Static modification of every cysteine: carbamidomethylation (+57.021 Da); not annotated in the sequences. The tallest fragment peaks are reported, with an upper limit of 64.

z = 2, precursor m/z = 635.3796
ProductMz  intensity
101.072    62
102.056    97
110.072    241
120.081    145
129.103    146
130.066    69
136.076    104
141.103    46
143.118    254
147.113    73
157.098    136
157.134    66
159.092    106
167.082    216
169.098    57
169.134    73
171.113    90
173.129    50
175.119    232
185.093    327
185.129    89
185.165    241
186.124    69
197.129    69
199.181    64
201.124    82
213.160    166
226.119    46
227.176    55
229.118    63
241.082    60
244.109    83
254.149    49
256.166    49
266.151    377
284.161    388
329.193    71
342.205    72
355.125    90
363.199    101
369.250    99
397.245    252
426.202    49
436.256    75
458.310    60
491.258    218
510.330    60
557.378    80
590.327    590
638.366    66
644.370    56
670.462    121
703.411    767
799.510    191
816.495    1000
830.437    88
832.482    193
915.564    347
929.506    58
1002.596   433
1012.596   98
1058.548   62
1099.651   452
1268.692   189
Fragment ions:
175.119  y1
363.199  y3
491.258  y4
590.327  y5
703.411  y6
816.495  y7
915.564  y8
1002.596  y9
1099.651  y10
171.113  b2
436.256  b5-H2O
143.118  a2
157.098  internal-PS-CO
167.082  internal-PS-H2O
185.093  internal-PS
185.165  internal-VL-CO
199.181  internal-LI-CO
213.160  internal-VL
227.176  internal-LI
266.151  internal-PSV-H2O
284.161  internal-PSV
397.245  internal-LPSV
510.330  internal-PSVLI
101.072  imm. Q
Best candidate: GLPSVLIVQSTR (prob. 0.99)
Mods: none
Elemental formula: C56H100N16O17
Calculated mass: 1268.7452 Da
Precursor mass error: -0.5 ppm
Explained intensity: 66%
Protein's organism: Streptomyces rimosus
Neutral mass: 1268.745 Da
Order not fixed by the main ion series: G1-L2, S10-T11

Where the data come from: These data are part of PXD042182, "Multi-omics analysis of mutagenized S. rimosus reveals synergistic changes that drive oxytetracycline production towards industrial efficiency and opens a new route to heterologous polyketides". Sample organism: Streptomyces rimosus subsp. rimosus. Experimental condition: material: cells. Digestion protease: trypsin. Spectra from Q Exactive HF. The software merged each recognised isotope cluster into one peak at charge 1.